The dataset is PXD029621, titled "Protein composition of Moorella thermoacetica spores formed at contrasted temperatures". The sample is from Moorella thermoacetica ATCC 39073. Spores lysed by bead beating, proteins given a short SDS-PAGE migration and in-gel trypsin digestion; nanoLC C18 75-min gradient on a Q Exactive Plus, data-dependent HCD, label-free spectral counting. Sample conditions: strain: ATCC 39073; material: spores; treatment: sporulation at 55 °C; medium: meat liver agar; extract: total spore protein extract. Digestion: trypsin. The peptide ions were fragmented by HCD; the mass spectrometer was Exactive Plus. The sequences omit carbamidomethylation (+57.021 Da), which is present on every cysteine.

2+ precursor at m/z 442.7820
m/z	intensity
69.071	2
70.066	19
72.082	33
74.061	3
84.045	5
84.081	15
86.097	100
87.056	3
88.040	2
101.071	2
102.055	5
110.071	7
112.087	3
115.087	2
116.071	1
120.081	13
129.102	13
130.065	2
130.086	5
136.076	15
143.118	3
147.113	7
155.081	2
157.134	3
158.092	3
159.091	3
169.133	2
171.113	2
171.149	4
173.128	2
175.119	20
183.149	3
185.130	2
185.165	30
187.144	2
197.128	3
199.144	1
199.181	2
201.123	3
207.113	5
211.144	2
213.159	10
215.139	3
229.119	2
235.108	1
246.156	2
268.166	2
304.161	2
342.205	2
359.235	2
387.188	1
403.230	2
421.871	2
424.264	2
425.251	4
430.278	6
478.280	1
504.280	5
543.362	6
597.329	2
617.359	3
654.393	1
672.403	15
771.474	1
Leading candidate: LVEIALAR
P(correct): 99%
Mods: none
Formula: C40H73N11O11
Precursor mass error: +0.4 ppm
Backbone bonds with an ion: 6 of 7
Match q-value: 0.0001
Source protein: Phosphoenolpyruvate carboxykinase (ATP) 1 (pckA1, Q2RKS7)
Order taken from the database: A5-L6
What each peak is: imm V = 72.08 | imm E-H2O = 84.05 | imm L/I = 86.10 | imm E = 102.06 | imm R-NH3 = 112.09 | internal IA-CO = 157.13 | y1-NH3 = 158.09 | y1 = 175.12 | internal IA = 185.13 | a2 = 185.17 | internal VE-CO = 201.12 | b2 = 213.16 | internal VE = 229.12 | y2 = 246.16 | b3 = 342.21 | y4 = 430.28 | y5 = 543.36 | y6-H2O = 654.39 | y6 = 672.40 | y7 = 771.47